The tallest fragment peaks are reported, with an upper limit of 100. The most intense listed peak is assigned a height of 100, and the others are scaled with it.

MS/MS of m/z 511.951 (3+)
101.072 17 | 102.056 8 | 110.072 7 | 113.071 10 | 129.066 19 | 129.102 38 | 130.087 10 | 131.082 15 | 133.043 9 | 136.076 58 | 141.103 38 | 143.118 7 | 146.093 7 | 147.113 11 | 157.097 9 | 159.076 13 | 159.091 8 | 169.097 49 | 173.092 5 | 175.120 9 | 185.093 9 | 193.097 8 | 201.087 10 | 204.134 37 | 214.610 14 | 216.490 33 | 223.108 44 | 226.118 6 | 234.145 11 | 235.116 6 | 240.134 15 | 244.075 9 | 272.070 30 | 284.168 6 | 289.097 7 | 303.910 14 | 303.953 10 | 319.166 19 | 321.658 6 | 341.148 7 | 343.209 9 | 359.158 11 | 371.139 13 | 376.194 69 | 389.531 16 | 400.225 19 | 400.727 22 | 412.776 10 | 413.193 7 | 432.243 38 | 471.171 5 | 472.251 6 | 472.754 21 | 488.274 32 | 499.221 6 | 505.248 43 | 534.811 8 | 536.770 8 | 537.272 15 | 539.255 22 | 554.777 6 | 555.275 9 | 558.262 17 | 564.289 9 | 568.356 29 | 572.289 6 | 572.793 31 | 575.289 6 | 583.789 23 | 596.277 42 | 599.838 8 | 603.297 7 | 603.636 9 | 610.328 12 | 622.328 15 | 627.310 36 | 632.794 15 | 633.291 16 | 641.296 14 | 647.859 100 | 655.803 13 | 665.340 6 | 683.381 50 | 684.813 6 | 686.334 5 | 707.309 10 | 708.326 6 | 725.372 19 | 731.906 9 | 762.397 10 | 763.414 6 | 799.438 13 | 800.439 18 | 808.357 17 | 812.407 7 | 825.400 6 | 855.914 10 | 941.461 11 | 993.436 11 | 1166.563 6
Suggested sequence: APAPEEDKKPKPAR, 99%
Modifications: none | Elemental formula: C67H112N20O21 | Cleavages seen: 8 of 13 | Precursor neutral mass: 1532.831 Da | Cleavage: one end was not made by the enzyme | Residues whose order the peaks leave open: P4-E5, E6-D7, P10-K11, P12-A13
Assigned peaks: 102.056 Imm-E | 141.103 a2 | 169.097 b2 | 175.120 y1 | 240.134 b3 | 343.209 y3 | 412.776 y7^2 | 432.243 y11^3 | 488.274 y13^3 | 534.811 y9^2 | 568.356 y5 | 647.859 y11^2 | 683.381 y12^2 | 731.906 y13^2

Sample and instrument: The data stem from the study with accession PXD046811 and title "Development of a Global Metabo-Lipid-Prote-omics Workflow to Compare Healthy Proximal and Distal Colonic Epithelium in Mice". The sample comes from Mus musculus. Experimental condition: genotype: wild type; health: healthy. Proteolysis was carried out with trypsin. Precursors were fragmented using HCD; instrument: Q Exactive HF-X.